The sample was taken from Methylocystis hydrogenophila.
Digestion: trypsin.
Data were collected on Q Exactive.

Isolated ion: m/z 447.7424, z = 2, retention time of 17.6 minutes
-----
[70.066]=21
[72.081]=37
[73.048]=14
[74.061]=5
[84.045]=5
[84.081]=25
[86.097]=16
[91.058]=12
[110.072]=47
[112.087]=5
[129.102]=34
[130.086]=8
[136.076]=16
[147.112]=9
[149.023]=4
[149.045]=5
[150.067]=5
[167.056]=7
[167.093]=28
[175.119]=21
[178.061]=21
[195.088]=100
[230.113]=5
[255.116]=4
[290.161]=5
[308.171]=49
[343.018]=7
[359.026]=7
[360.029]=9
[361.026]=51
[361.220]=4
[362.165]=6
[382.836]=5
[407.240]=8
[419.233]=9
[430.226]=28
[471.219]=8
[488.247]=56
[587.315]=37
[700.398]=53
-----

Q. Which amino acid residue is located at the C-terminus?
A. Arginine (R).

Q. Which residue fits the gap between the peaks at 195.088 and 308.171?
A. The match is leucine or isoleucine (L/I): gap 113.083, residue mass 113.084.

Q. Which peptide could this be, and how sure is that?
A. GHLVPSER
Estimated confidence: confident

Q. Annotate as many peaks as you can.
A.
- b2, 195.088
- y4, 488.247
- y6, 700.398
- b3, 308.171
- imm H, 110.072
- imm V, 72.081
- y5, 587.315
- a2, 167.093
- imm P, 70.066
- y1, 175.119
- imm L/I, 86.097
- y7++, 419.233
- y4-NH3, 471.219
- b4, 407.240
- imm E-H2O, 84.045
- imm R-NH3, 112.087
- b3-H2O, 290.161

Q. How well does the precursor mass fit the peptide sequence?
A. -1.9 ppm, based on a calculated m/z of 447.7432.